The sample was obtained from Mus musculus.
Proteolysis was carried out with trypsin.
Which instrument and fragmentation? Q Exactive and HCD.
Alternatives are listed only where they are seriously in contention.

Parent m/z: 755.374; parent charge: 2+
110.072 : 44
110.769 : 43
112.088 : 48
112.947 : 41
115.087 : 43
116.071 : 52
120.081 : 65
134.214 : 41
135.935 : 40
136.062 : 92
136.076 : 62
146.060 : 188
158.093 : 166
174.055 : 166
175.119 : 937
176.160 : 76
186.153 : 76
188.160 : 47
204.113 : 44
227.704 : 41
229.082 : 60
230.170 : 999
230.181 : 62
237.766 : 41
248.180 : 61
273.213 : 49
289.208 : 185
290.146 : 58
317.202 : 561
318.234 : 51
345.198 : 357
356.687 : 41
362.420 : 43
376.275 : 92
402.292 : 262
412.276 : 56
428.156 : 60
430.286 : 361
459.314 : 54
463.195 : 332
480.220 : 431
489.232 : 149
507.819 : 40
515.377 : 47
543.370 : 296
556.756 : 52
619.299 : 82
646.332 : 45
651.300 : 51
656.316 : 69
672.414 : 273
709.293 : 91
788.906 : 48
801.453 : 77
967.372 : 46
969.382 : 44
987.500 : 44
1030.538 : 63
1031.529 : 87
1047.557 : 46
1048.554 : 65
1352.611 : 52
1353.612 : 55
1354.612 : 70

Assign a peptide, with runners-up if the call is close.
[+229.1629]-SLIEEGGDW[+3.9949]DR (confidence 90%)

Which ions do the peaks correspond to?
  175.119 y1
  290.146 y2
  480.220 y3
  709.293 y6
  967.372 y8
  317.202 b1
  430.286 b2
  543.370 b3
  672.414 b4
  801.453 b5
  158.093 y1-NH3
  463.195 y3-NH3
  412.276 b2-H2O
  289.208 a1
  402.292 a2
  515.377 a3
  112.088 Imm-R-NH3
  230.170 tag ion

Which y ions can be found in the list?
y1, y2, y3, y6 and y8.

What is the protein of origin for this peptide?
26S proteasome non-ATPase regulatory subunit 6 (Psmd6, Q99JI4), residues 166 to 176.

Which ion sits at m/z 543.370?
mz=543.370; ion=b3; description=the first 3 residues (SLI), charge 1+